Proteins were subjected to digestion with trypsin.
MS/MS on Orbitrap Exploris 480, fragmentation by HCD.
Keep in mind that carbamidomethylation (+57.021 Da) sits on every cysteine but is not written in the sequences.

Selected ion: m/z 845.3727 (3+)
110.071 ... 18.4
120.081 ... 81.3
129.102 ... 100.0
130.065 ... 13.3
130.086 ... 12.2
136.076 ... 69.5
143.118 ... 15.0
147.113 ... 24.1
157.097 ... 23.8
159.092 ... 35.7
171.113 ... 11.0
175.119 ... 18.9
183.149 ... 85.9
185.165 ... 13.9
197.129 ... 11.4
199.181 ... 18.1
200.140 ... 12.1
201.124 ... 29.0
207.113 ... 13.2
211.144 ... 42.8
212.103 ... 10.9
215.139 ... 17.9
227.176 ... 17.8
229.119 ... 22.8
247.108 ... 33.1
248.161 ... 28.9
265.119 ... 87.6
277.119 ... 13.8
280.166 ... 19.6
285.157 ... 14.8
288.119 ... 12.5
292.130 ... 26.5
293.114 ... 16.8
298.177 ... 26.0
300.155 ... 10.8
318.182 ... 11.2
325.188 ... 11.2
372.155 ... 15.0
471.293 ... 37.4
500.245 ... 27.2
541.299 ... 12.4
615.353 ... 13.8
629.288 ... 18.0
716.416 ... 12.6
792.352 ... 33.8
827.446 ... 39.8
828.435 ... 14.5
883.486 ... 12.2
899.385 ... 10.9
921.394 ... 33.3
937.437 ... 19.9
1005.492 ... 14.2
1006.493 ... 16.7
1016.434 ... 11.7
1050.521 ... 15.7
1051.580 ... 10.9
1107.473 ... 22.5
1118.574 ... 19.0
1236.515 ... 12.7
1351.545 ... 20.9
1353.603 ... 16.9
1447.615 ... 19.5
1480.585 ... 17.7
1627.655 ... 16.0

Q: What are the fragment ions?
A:
  110.071 H immonium
  120.081 F immonium
  129.102 y1-H2O
  130.086 y1-NH3
  136.076 Y immonium
  147.113 y1
  159.092 W immonium
  248.161 y2
  265.119 a2
  280.166 internal PLS-H2O
  292.130 internal SFG
  293.114 b2
  298.177 internal PLS
  318.182 internal FGL
  372.155 b3-H2O
  500.245 y4
  615.353 internal PLSFGL
  629.288 y5
  792.352 y6
  899.385 y14(2+)
  921.394 y7
  1016.434 y16(2+)
  1107.473 y8
  1236.515 y9
  1351.545 y10
  1480.585 y11
  1627.655 y12

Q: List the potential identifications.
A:
#1 EYPLSFGLFEDEWEYEHDTK (confident, 99%)

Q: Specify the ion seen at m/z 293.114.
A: m/z 293.114, ion b2, the first 2 residues (EY), charge 1+.